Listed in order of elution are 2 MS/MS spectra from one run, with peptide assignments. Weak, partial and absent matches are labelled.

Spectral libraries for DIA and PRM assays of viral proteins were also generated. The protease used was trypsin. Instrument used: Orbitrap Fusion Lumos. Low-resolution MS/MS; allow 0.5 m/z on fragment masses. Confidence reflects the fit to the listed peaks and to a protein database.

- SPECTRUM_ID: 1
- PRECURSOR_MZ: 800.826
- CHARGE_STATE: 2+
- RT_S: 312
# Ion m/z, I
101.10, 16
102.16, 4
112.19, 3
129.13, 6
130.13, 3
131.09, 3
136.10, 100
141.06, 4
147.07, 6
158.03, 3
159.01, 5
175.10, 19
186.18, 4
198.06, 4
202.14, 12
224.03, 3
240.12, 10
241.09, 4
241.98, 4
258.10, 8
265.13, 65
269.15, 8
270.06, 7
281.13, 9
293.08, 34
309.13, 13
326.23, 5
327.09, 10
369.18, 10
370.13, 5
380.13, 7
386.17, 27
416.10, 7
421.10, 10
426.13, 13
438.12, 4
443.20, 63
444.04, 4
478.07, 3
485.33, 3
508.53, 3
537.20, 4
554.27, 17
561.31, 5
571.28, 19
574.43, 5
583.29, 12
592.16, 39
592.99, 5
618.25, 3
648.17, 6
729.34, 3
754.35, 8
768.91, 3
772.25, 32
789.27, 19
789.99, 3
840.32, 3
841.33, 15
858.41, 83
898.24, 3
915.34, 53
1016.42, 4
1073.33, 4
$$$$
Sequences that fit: no peptide assigned

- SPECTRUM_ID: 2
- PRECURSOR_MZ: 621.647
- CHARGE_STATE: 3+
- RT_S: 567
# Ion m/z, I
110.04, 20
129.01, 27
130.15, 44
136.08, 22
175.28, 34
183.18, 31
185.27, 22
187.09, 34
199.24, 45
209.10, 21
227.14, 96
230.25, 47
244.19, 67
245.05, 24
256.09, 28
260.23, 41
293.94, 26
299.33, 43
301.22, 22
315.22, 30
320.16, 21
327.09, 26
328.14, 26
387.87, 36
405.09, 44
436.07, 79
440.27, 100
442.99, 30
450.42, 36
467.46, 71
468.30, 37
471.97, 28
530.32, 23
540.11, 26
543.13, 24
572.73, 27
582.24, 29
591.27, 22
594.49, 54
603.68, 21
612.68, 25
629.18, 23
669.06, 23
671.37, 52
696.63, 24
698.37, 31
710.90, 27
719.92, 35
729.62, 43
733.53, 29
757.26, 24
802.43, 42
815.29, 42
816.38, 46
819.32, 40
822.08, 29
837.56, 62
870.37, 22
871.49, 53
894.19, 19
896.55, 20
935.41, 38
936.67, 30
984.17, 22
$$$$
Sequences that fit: no reliable match